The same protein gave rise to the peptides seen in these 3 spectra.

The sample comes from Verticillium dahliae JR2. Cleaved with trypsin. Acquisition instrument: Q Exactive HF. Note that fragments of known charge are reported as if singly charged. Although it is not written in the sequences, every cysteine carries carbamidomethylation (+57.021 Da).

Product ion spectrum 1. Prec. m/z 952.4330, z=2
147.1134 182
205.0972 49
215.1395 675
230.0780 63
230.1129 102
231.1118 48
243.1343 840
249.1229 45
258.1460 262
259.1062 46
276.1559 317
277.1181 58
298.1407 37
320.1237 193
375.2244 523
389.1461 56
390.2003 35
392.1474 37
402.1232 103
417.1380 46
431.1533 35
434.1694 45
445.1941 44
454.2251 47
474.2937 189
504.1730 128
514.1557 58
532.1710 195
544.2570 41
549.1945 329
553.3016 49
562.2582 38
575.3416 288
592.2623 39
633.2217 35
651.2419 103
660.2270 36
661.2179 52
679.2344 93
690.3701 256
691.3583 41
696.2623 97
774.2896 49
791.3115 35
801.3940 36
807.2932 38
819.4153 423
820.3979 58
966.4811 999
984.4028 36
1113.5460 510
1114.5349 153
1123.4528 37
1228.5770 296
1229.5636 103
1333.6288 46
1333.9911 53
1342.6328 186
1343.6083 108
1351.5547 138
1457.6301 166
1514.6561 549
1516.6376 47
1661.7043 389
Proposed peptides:
1) LEFGDNDFFEDTVVEK	high, 99%
Assigned peaks:
147.1134 182 y1
205.0972 49 int. FG
215.1395 675 a2
230.0780 63 int. DN
230.1129 102 ?
231.1118 48 ?
243.1343 840 b2
249.1229 45 int. EF-CO
258.1460 262 y2-H2O
259.1062 46 int. EF-H2O
276.1559 317 y2
277.1181 58 int. EF
298.1407 37 ?
320.1237 193 int. FGD
375.2244 523 y3
389.1461 56 ?
390.2003 35 b3
392.1474 37 int. FED
402.1232 103 int. GDND
417.1380 46 ?
431.1533 35 ?
434.1694 45 int. FGDN
445.1941 44 int. EDTV
454.2251 47 ?
474.2937 189 y4
504.1730 128 ?
514.1557 58 ?
532.1710 195 ?
544.2570 41 ?
549.1945 329 ?
553.3016 49 ?
562.2582 38 b5
575.3416 288 y5
592.2623 39 ?
633.2217 35 ?
651.2419 103 ?
660.2270 36 ?
661.2179 52 ?
679.2344 93 ?
690.3701 256 y6
691.3583 41 ?
696.2623 97 ?
774.2896 49 b7-NH3
791.3115 35 b7
801.3940 36 y7-H2O
807.2932 38 ?
819.4153 423 y7
820.3979 58 ?
966.4811 999 y8
984.4028 36 ?
1113.5460 510 y9
1114.5349 153 ?
1123.4528 37 ?
1228.5770 296 y10
1229.5636 103 ?
1333.6288 46 ?
1333.9911 53 ?
1342.6328 186 y11
1343.6083 108 ?
1351.5547 138 ?
1457.6301 166 y12
1514.6561 549 y13
1516.6376 47 ?
1661.7043 389 ?

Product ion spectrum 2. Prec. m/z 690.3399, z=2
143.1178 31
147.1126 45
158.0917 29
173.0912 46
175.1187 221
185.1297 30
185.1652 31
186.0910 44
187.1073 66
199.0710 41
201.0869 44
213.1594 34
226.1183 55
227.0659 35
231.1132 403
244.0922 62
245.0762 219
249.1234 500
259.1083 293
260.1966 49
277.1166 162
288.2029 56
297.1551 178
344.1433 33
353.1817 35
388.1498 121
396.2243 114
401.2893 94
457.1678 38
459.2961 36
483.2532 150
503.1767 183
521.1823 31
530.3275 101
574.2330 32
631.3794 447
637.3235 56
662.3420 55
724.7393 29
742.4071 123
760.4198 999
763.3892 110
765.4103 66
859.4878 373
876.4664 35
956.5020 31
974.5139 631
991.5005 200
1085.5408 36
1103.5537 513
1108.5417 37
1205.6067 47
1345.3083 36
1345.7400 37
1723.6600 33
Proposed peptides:
1) EFEDVETEIIR	high, 99%
Assigned peaks:
143.1178 31 ?
147.1126 45 ?
158.0917 29 y1-NH3
173.0912 46 ?
175.1187 221 y1
185.1297 30 ?
185.1652 31 ?
186.0910 44 ?
187.1073 66 ?
199.0710 41 ?
201.0869 44 ?
213.1594 34 ?
226.1183 55 ?
227.0659 35 int. ED-H2O
231.1132 403 ?
244.0922 62 ?
245.0762 219 int. ED
249.1234 500 a2
259.1083 293 b2-H2O
260.1966 49 ?
277.1166 162 b2
288.2029 56 y2
297.1551 178 ?
344.1433 33 int. EDV
353.1817 35 ?
388.1498 121 b3-H2O
396.2243 114 ?
401.2893 94 y3
457.1678 38 ?
459.2961 36 ?
483.2532 150 ?
503.1767 183 b4-H2O
521.1823 31 b4
530.3275 101 y4
574.2330 32 ?
631.3794 447 y5
637.3235 56 ?
662.3420 55 ?
724.7393 29 ?
742.4071 123 y6-H2O
760.4198 999 y6
763.3892 110 ?
765.4103 66 ?
859.4878 373 y7
876.4664 35 ?
956.5020 31 y8-H2O
974.5139 631 y8
991.5005 200 ?
1085.5408 36 y9-H2O
1103.5537 513 y9
1108.5417 37 ?
1205.6067 47 ?
1345.3083 36 ?
1345.7400 37 ?
1723.6600 33 ?

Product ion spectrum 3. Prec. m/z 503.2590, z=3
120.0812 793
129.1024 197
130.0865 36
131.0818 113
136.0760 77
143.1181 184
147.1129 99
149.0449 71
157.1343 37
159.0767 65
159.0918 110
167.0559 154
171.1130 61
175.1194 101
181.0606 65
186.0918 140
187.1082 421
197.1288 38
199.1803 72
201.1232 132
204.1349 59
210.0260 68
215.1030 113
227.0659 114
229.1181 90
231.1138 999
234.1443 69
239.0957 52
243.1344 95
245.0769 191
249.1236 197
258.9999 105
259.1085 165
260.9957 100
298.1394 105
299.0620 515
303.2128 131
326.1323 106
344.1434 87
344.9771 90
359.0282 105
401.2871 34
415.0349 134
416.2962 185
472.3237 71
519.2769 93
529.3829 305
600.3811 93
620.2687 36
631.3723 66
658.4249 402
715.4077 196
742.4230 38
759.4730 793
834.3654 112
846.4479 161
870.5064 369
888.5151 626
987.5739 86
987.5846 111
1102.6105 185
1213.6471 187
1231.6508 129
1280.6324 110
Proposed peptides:
1) EFEDVETEIIRK	high, 99%
Assigned peaks:
120.0812 793 imm(F)
129.1024 197 y1-H2O
130.0865 36 y1-NH3
131.0818 113 ?
136.0760 77 ?
143.1181 184 ?
147.1129 99 y1
149.0449 71 ?
157.1343 37 ?
159.0767 65 ?
159.0918 110 ?
167.0559 154 ?
171.1130 61 ?
175.1194 101 ?
181.0606 65 ?
186.0918 140 ?
187.1082 421 int. DV-CO
197.1288 38 ?
199.1803 72 ?
201.1232 132 int. VE-CO
204.1349 59 ?
210.0260 68 ?
215.1030 113 int. DV
227.0659 114 int. ED-H2O
229.1181 90 int. VE
231.1138 999 ?
234.1443 69 ?
239.0957 52 ?
243.1344 95 int. EI
245.0769 191 int. ED
249.1236 197 a2
258.9999 105 ?
259.1085 165 b2-H2O
260.9957 100 ?
298.1394 105 ?
299.0620 515 ?
303.2128 131 y2
326.1323 106 int. EDV-H2O
344.1434 87 int. EDV
344.9771 90 ?
359.0282 105 ?
401.2871 34 ?
415.0349 134 ?
416.2962 185 y3
472.3237 71 ?
519.2769 93 ?
529.3829 305 y4
600.3811 93 ?
620.2687 36 ?
631.3723 66 ?
658.4249 402 y5
715.4077 196 ?
742.4230 38 ?
759.4730 793 y6
834.3654 112 ?
846.4479 161 ?
870.5064 369 y7-H2O
888.5151 626 y7
987.5739 86 ?
987.5846 111 y8
1102.6105 185 y9
1213.6471 187 y10-H2O
1231.6508 129 y10
1280.6324 110 ?

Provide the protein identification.
Nap family protein (BJF96_g1478, A0A2J8F2Q3).

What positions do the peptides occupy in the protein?
EFEDVETEIIR (18-28), EFEDVETEIIRK (18-29), LEFGDNDFFEDTVVEK (104-119).

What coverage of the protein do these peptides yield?
That is 28 of 294 residues, so 10%.